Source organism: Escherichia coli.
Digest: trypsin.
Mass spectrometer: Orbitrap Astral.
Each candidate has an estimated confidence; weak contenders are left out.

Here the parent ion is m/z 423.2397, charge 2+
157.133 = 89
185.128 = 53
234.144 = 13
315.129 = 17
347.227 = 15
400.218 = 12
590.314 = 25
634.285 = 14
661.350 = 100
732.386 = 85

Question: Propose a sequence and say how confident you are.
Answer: IAAGADISK - 99%

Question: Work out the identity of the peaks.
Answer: y2 at 234.144, y3 at 347.227, y6 at 590.314, y7 at 661.350, y8 at 732.386, b2 at 185.128, a2 at 157.133, internal AGAD at 315.129

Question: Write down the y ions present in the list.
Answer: y2, y3, y6, y7 and y8.

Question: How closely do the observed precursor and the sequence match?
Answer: m/z (calc) = 423.2400; error = -0.7 ppm.